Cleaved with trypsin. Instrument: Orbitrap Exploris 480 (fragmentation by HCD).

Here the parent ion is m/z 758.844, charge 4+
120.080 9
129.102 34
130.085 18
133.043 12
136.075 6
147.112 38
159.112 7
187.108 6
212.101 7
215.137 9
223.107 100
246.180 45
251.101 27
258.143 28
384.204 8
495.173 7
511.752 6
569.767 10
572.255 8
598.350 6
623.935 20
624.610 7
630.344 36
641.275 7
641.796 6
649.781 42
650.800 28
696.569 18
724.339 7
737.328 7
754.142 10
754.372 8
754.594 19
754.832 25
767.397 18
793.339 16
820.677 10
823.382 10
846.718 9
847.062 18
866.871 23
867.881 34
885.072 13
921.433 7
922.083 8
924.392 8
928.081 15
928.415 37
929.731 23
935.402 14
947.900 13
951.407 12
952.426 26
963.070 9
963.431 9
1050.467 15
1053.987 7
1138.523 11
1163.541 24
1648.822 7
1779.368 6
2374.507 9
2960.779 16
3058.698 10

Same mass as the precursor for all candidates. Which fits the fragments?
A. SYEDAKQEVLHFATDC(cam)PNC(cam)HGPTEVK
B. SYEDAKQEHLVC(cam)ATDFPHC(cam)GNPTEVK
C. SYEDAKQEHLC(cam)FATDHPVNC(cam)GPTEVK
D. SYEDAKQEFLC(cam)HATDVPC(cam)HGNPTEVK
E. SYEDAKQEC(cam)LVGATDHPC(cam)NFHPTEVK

Result: A, SYEDAKQEVLHFATDC(cam)PNC(cam)HGPTEVK. Matched b and y ions per candidate: 25 for A, 15 for B, 12 for C, 14 for D and 10 for E.

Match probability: 99%
Matched peaks: a2 (223.107); y2 (246.180); y11++ (649.781); y1 (147.112); y24+++ M+1 (928.415); y6 (630.344); y1-H2O (129.102); b11++ (650.800); b2 (251.101); b10 (1163.541); y15++ (866.871); b24+++ (929.731); y16+++ (623.935); parent-NH3++++ (754.594); y1-NH3 (130.085); y7 (767.397); y14++ (793.339); y24+++ (928.081); b9 (1050.467); y16++ (935.402); y23+++ (885.072); b16++ (947.900); b8 (951.407); imm C(cam) (133.043); y10 (1138.523); b21+++ (820.677); y10++ (569.767); imm F (120.080); y22+++ (846.718); y7++ (384.204); b4 (495.173); y11-NH3++ (641.275); int PN (212.101); b12++ (724.339); b11-H2O++ (641.796); imm Y (136.075)